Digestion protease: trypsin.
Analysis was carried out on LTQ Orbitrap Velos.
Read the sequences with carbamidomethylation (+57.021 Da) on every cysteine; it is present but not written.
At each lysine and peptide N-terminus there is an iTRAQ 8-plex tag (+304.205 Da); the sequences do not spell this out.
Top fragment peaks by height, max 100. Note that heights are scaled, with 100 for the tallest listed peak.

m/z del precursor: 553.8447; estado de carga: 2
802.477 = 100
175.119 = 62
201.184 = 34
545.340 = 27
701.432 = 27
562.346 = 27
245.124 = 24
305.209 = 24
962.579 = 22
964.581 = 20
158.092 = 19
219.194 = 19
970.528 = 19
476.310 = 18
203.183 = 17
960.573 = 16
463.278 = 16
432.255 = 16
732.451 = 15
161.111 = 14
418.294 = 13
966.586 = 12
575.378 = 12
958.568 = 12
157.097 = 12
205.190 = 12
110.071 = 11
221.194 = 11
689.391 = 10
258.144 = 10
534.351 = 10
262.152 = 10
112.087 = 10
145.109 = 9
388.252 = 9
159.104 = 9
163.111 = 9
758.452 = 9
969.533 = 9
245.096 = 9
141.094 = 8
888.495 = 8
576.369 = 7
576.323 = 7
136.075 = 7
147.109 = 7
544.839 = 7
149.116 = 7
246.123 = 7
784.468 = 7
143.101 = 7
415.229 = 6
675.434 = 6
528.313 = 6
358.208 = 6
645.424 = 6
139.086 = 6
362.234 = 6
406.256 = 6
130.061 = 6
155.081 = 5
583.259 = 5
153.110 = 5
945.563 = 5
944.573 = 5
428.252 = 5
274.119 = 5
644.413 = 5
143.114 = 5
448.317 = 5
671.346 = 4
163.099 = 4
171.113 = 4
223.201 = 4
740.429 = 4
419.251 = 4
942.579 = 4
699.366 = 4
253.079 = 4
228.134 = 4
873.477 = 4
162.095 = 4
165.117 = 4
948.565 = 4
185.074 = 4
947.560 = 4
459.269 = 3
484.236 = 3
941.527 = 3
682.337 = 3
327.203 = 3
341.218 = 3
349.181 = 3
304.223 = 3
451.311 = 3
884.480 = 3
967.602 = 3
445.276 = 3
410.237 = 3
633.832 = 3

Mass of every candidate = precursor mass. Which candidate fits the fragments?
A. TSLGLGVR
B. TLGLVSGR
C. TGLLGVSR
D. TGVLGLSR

D, namely TGVLGLSR. Ion types: b and y; matched: 3 for A, 4 for B, 7 for C and 11 for D.

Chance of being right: 0.99
Ions assigned:
* 175.119 = y(1)
* 262.152 = y(2)
* 432.255 = y(4)
* 545.340 = y(5)
* 644.413 = y(6)
* 701.432 = y(7)
* 406.256 = b(1)
* 463.278 = b(2)
* 562.346 = b(3)
* 675.434 = b(4)
* 732.451 = b(5)
* 158.092 = y(1)-NH3
* 245.124 = y(2)-NH3
* 358.208 = y(3)-NH3
* 415.229 = y(4)-NH3
* 528.313 = y(5)-NH3
* 445.276 = b(2)-H2O
* 534.351 = a(3)
* 544.839 = prec-H2O(2+)
* 258.144 = internal-GLS
* 327.203 = internal-GVLG
* 112.087 = R-NH3 immonium